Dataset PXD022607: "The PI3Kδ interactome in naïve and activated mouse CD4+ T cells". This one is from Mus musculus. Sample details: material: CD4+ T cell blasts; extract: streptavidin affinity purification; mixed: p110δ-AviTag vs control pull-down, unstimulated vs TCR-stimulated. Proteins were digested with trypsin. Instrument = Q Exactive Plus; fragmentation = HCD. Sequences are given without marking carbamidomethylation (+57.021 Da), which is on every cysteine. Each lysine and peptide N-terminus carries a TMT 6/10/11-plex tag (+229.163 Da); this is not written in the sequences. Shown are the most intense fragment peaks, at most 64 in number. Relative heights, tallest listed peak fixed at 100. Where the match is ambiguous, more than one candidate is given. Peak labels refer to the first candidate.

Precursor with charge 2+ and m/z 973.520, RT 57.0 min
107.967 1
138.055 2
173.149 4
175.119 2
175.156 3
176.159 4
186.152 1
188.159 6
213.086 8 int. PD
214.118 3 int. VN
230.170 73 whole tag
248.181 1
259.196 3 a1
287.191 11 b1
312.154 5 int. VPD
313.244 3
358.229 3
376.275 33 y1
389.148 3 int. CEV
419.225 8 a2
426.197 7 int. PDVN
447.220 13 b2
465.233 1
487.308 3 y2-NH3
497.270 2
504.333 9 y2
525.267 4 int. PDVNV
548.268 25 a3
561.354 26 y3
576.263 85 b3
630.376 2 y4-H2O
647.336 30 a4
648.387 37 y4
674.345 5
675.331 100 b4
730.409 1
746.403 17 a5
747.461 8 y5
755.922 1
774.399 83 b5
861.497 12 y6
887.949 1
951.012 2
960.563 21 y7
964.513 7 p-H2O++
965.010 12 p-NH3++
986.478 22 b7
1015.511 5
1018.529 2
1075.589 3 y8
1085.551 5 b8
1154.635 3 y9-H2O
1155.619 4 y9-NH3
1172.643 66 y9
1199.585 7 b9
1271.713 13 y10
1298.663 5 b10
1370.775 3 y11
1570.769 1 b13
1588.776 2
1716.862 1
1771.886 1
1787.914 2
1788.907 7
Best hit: GCEVVPDVNVSGQK
Match probability: 99%
PTMs: only the fixed ones | Chemical formula: C77[13C]8H142N20[15N]2O27S | Calculated monoisotopic mass: 1945.0345 Da | Share of listed intensity explained: 92% | Bonds covered: 13 of 13 | From protein: Fermitin family homolog 3 (Fermt3, Q8K1B8) | Organism: Mus musculus | Residues the ladder does not order: none